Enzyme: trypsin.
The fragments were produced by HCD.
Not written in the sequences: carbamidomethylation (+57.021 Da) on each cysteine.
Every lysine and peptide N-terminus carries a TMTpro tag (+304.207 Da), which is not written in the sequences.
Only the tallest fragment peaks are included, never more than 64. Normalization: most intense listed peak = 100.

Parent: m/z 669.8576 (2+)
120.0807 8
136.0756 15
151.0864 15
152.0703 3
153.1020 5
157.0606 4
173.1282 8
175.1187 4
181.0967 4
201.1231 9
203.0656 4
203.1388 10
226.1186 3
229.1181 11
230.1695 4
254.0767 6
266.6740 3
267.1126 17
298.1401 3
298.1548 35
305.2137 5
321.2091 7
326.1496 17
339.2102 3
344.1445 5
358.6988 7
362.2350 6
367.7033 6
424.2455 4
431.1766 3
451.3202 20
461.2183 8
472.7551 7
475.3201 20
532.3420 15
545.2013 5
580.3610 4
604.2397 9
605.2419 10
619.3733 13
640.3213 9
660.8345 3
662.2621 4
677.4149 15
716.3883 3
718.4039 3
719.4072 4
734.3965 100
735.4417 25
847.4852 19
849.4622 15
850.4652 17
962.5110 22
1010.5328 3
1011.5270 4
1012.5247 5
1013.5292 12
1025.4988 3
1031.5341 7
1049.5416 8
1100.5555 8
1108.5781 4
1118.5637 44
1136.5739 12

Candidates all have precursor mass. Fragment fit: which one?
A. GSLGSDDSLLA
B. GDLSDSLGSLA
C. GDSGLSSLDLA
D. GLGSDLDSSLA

D

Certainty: near certain, 99%
Matched peaks: b5 = 734.3965; b9-18 = 1118.5637; b7 = 962.5110; b2 = 475.3201; b6 = 847.4852; b3 = 532.3420; b4 = 619.3733; b9 = 1136.5739; DL internal = 229.1181; y2 = 203.1388; SL internal = 201.1231; b8 = 1049.5416; SL-28 internal = 173.1282; b8-18 = 1031.5341; b1 = 362.2350; DLD internal = 344.1445; intact tag = 305.2137; SD internal = 203.0656; a9 = 1108.5781; SDLD internal = 431.1766; b5-18 = 716.3883